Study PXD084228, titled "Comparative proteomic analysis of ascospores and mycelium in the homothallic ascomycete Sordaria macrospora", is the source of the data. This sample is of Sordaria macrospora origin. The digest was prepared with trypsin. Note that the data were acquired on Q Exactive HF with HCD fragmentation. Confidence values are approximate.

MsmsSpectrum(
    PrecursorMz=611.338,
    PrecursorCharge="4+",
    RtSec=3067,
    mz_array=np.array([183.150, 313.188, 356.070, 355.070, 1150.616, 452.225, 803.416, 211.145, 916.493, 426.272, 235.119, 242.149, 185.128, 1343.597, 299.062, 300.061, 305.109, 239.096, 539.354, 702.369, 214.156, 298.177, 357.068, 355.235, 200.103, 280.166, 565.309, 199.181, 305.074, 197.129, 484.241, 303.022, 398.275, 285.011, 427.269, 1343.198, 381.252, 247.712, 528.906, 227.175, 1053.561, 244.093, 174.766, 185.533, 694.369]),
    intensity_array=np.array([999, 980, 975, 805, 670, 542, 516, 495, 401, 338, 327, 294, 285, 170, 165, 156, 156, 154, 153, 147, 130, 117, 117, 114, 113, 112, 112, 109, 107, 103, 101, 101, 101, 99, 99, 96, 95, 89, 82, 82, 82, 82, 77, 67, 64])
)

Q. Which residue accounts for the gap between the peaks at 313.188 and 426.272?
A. For a gap of 113.084, the match is leucine or isoleucine (L/I), with residue mass 113.084.

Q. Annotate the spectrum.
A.
313.19,b(3)
1150.62,y(10)
452.23,y(4)
803.42,y(7)
916.49,y(8)
426.27,b(4)
185.13,b(2)
539.35,b(5)
702.37,y(6)
298.18,int(PLS)
355.24,int(QLL)
280.17,int(PLS-H2O)
565.31,y(5)
484.24,int(PLSAD)
398.28,a(4)
1053.56,y(9)

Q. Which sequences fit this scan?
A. {"LAQLLPLSADQAAPHLTHIGYGR": "99%"}

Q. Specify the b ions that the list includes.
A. b2, b3, b4 and b5.

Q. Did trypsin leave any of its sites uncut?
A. None were missed.

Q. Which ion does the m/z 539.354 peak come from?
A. m/z 539.354 = b(5); the first 5 residues (LAQLL), charge 1+.

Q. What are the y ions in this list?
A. y4, y5, y6, y7, y8, y9 and y10.